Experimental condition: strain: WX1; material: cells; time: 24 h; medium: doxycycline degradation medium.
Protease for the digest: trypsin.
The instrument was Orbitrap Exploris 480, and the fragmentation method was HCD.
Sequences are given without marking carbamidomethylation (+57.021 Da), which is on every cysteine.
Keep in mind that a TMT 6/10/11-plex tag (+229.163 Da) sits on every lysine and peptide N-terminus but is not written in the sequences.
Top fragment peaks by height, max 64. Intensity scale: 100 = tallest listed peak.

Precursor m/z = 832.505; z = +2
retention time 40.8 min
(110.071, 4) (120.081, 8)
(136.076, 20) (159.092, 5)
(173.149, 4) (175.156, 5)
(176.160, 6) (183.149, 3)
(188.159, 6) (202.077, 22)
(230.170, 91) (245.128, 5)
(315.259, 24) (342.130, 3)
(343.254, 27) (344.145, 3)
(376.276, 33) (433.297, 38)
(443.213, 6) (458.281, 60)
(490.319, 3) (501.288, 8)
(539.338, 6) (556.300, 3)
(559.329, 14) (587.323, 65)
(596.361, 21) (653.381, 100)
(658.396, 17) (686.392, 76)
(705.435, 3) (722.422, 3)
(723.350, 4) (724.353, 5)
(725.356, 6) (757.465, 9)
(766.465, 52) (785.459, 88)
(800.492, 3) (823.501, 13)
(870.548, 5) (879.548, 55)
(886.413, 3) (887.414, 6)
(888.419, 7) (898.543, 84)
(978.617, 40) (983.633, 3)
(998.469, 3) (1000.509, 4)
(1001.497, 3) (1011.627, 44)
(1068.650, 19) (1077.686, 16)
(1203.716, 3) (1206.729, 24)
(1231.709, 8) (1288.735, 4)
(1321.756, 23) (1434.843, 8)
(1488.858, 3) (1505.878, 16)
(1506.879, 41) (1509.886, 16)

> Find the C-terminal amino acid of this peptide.
Lysine [K].

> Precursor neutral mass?
Neutral mass: 1662.995 Da; formula: (m/z − 1.00728) × 2.

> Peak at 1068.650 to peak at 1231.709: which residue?
It works out to 163.059, which fits tyrosine (Y) (residue mass 163.063).

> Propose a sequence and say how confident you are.
IDEVVLIGYGK - 0.99

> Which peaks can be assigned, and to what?
136.076 imm(Y), 230.170 cleaved tag, 315.259 a1, 343.254 b1, 344.145 DEV internal, 376.276 y1, 433.297 y2, 443.213 DEVV internal, 458.281 b2, 559.329 a3, 587.323 b3, 596.361 y3, 653.381 y4, 658.396 a4, 686.392 b4, 757.465 a5, 766.465 y5, 785.459 b5, 823.501 p-H2O^2+, 870.548 a6, 879.548 y6, 898.543 b6, 978.617 y7, 983.633 a7, 1011.627 b7, 1068.650 b8, 1077.686 y8, 1203.716 a9, 1206.729 y9, 1231.709 b9, 1288.735 b10, 1321.756 y10

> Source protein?
SusC/RagA family TonB-linked outer membrane protein (EU348_09365, A0A411DLY8, Chryseobacterium indologenes), residues 35 to 45.

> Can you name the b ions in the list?
b1, b2, b3, b4, b5, b6, b7, b8, b9 and b10.

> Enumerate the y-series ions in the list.
y1, y2, y3, y4, y5, y6, y7, y8, y9 and y10.

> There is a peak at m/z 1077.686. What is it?
m/z 1077.686: y8, the last 8 residues (VVLIGYGK), charge 1+.